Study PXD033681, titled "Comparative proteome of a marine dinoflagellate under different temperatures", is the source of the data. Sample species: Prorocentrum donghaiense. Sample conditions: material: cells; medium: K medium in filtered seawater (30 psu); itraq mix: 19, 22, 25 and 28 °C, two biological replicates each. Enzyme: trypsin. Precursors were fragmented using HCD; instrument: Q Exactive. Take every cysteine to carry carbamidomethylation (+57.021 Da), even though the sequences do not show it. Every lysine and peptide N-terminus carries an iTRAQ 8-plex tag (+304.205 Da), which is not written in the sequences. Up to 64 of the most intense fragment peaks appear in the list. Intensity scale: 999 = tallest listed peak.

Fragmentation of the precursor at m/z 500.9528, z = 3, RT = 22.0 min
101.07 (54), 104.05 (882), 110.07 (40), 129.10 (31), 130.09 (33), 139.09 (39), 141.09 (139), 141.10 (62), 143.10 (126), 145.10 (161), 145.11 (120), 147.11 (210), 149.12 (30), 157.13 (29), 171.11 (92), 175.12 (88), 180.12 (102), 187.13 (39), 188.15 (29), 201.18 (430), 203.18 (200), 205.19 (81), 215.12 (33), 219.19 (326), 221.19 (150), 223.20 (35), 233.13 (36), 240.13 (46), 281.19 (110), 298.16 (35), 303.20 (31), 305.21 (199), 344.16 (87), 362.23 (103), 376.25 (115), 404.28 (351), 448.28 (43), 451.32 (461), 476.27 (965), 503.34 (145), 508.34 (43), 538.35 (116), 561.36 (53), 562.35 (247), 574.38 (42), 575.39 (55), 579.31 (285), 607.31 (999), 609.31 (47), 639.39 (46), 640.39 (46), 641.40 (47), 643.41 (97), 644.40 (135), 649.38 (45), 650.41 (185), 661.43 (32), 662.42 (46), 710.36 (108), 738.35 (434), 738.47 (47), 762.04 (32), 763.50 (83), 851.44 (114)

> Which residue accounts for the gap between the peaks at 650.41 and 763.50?
The match is leucine or isoleucine (L/I): gap 113.09, residue mass 113.08.

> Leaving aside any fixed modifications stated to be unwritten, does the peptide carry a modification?
No, none to report.

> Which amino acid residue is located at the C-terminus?
That is lysine (K).

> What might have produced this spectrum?
  GNMMLAQK (confident)

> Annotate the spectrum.
  607.31 b3
  476.27 b2
  104.05 immonium M
  451.32 y1
  738.35 b4
  579.31 a3
  562.35 y2-NH3
  305.21 tag ion
  650.41 y3
  851.44 b5
  710.36 a4
  362.23 b1
  763.50 y4
  101.07 immonium Q
  561.36 y2-H2O
  448.28 a2